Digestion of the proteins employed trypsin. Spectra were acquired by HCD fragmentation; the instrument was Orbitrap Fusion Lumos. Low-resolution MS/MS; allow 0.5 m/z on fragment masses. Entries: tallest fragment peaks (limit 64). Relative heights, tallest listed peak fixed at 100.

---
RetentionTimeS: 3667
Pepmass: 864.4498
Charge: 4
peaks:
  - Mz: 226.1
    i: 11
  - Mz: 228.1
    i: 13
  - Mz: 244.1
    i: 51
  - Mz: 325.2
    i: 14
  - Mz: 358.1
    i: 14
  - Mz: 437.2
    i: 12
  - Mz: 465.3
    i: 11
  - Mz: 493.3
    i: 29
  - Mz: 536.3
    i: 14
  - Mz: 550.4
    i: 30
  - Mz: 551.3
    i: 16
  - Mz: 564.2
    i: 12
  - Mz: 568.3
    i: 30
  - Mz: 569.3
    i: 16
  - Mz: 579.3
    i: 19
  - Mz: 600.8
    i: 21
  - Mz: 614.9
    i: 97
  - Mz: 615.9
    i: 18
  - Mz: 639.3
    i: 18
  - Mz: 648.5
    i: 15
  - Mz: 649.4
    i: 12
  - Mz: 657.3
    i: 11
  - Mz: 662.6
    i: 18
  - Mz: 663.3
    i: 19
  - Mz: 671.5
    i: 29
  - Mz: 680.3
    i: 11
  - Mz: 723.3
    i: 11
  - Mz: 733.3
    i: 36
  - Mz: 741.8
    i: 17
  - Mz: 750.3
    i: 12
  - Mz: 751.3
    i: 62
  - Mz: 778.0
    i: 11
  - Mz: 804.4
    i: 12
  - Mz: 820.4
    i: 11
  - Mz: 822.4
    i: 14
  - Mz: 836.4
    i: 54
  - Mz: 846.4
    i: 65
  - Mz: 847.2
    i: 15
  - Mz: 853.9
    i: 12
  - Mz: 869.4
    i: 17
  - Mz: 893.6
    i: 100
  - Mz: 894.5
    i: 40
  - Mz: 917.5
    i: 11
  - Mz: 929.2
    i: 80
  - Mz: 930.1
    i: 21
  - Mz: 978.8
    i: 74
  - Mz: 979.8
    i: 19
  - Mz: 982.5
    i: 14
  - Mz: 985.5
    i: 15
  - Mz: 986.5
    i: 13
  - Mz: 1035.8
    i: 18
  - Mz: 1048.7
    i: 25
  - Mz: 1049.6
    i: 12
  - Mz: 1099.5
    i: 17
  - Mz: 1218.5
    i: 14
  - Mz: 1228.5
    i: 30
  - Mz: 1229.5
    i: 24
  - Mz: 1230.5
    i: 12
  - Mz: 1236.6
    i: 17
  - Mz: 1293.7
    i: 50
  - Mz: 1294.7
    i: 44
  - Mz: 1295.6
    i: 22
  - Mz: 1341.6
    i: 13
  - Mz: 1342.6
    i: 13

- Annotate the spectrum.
  - y2+, 244.1
- y3+, 358.1
- y12++, 648.5
- y15++, 846.4
- b3+, 437.2
- b6+, 822.4
- b7+, 985.5
- b7++, 493.3
- b9+, 1228.5
- b9++, 614.9
- b10+, 1341.6
- b10++, 671.5
- y2-H2O+, 226.1
- y19-H2O++, 1048.7
- b5-H2O+, 657.3
- b6-H2O+, 804.4
- b8++ or y10++, 550.4
- b8+ or y10+, 1099.5
- b9+ iso1, 1229.5
- b10+ iso1, 1342.6

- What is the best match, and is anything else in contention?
  1) IWHHTFYNELRVAPEEHPVLLTEATLNPK: 99%